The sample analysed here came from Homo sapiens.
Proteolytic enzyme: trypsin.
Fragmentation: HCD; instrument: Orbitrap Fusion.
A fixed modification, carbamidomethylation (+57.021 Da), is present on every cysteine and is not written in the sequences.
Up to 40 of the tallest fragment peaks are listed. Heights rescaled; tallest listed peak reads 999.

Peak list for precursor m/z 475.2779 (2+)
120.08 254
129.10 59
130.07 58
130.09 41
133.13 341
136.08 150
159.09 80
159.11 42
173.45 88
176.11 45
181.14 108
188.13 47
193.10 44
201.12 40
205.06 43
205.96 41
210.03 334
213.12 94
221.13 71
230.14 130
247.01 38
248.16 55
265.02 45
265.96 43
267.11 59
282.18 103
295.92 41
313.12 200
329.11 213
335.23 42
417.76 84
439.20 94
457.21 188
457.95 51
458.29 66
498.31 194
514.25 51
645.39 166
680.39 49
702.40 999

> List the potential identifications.
DK[+4.0251]GFGFIR[+6.0201] [firm, 99%]

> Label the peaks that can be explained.
702.40 y6
120.08 imm F
498.31 y4
645.39 y5
230.14 b2-H2O
181.14 y1
417.76 y7++
248.16 b2

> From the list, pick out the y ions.
y1, y4, y5, y6 and y7.

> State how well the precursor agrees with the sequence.
Theory gives m/z 475.2786; the error is then -1.5 ppm.

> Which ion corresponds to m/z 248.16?
m/z: 248.16 | Ion: b2 | Description: the first 2 residues (DK), charge 1+

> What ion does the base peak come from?
m/z 702.40: y6, the last 6 residues (GFGFIR), charge 1+.